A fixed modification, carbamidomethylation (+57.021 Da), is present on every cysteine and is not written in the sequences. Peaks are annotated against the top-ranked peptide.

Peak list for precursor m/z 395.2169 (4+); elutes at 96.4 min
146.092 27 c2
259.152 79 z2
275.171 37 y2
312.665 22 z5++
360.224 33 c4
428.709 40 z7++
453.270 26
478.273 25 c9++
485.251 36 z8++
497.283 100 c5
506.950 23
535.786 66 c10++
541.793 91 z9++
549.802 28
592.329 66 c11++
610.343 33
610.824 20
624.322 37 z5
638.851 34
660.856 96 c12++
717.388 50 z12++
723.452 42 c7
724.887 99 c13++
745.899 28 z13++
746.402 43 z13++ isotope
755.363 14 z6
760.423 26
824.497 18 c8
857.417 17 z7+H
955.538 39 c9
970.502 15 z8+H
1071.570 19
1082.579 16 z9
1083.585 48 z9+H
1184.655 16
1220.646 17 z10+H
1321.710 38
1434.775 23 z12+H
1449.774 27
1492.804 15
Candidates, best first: {"AGLTHIITMDLHQK": "toss-up, 50%", "AGLTHLITMDLHQK": "toss-up, 50%"}

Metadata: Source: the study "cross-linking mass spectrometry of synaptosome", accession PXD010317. Sampled organism(s): Mus musculus. The sample: run type: fraction series; strain: C57BL/6; material: hippocampus; extract: synaptosome fraction; treatment: DSSO cross-linking; fraction: SCX fraction 18. Digestion protease: trypsin. Acquisition: ETD on LTQ Orbitrap Elite.